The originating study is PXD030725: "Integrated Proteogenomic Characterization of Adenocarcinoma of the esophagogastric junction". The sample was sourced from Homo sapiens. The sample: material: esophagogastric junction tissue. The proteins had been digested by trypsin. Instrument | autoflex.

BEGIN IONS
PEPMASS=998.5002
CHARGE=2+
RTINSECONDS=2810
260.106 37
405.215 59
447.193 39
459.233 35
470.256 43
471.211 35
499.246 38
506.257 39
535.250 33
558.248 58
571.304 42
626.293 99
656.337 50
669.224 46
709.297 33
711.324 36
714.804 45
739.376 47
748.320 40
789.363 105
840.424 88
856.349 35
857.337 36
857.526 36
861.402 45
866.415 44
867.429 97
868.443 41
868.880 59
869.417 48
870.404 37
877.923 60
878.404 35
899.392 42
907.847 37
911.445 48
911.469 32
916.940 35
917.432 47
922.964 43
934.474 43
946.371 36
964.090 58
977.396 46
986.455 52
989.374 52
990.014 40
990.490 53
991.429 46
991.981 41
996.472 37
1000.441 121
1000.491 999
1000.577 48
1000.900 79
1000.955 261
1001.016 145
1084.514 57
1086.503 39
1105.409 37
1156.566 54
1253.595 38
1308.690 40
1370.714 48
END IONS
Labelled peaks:
789.363	b7
626.293	y5
867.429	y7
1370.714	b12
739.376	y6
917.432	b8
1308.690	y11
Assignment: SDKDLETQVIQLNEQVH (confidence 70%)